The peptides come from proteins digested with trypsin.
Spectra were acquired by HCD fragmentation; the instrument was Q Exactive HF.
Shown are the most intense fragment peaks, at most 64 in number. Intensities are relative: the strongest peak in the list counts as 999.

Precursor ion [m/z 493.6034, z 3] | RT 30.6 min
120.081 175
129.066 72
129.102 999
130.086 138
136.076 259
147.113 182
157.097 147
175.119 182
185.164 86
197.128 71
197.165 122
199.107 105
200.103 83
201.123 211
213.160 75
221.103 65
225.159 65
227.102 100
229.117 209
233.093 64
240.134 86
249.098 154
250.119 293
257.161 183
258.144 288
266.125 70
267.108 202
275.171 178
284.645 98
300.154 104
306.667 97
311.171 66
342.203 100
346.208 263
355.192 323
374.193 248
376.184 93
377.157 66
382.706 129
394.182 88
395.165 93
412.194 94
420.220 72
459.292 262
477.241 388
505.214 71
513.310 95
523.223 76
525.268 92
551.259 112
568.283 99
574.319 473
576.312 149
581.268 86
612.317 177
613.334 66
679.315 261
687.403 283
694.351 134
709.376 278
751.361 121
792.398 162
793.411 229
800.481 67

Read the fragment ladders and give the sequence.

The precursor has m/z 493.6034 and charge 3+, which gives a neutral mass of 1477.788 Da.

With water plus a proton (19.018) as the starting point, the y ladder from the C-terminus reads:
y1 147.113: +128.095 = K
y2 275.171: +128.058 = Q
y3 346.208: +71.037 = A
y4 459.292: +113.084 = L/I
y5 574.319: +115.027 = D
y6 687.403: +113.084 = L/I
y7 800.481: +113.078 = L/I
Whole peptide (MH+) minus the last y ion: 678.31 = a gap, left open

For the b series, read from the N-terminus and start from a proton (1.007):
b ion 157.097: +156.090 = a gap that could be R, or G + V
b ion 551.259: +394.162 = a gap, left open
b ion 679.315: +128.056 = Q
b ion 792.398: +113.083 = L/I

Sequence with mass gaps: <156.090><394.162>QLLDLAQK. L = Leu or Ile.

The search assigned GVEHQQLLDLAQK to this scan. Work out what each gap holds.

GV weighs 156.090, for the gap of 156.090.
EHQ weighs 394.160, for the gap of 394.162.
Peptide mass: 1477.789 Da (calculated).

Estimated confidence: 0.99
Peak identities: 129.10 a2; 130.09 y1-NH3; 147.11 y1; 157.10 b2; 257.16 y2-H2O; 258.14 a3; 275.17 y2; 300.15 internal DLA; 342.20 internal LLD; 346.21 y3; 377.16 internal EHQ-H2O; 394.18 internal HQQ; 395.17 internal EHQ; 459.29 y4; 523.22 internal EHQQ; 551.26 b5; 574.32 y5; 679.32 b6; 687.40 y6; 792.40 b7; 800.48 y7